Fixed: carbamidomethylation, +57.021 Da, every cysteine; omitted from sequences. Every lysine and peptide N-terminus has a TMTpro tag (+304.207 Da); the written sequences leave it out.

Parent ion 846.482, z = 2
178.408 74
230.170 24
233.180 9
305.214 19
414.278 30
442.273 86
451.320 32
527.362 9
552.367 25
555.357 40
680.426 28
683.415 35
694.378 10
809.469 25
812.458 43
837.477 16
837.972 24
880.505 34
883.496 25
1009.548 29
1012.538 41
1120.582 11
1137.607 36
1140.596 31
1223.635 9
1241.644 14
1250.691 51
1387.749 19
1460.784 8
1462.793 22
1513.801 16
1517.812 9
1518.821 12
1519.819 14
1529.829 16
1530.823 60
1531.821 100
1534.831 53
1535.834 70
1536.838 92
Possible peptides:
* HLQEAEQTK (99%)
Modifications: only the fixed ones
Chemical formula: C61[13C]14H124N16[15N]4O23
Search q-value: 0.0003
Precursor neutral mass: 1690.949 Da
Fragment assignments: 305.214 is intact tag | 414.278 is a1 | 442.273 is b1 | 451.320 is y1 | 527.362 is a2 | 552.367 is y2 | 555.357 is b2 | 680.426 is y3 | 683.415 is b3 | 809.469 is y4 | 812.458 is b4 | 837.477 is precursor-H2O++ | 837.972 is precursor-NH3++ | 880.505 is y5 | 883.496 is b5 | 1009.548 is y6 | 1012.538 is b6 | 1120.582 is y7-NH3 | 1137.607 is y7 | 1140.596 is b7 | 1223.635 is b8-H2O | 1241.644 is b8 | 1250.691 is y8

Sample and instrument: The origin of the sample is Homo sapiens. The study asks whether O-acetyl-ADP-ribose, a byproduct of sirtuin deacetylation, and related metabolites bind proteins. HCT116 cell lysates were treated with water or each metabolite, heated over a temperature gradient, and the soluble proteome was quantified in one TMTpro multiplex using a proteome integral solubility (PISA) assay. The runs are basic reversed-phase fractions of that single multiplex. Conditions of this sample: strain: HCT116; material: cell lysate; extract: soluble fraction after 48-58 °C heat gradient; multiplexed treatments: water control, O-acetyl-ADP-ribose, ADP-ribose, nicotinamide, NAD, AMP (1 mM each). Proteolysis: trypsin. The peptide ions were fragmented by HCD; the mass spectrometer was Orbitrap Fusion Lumos.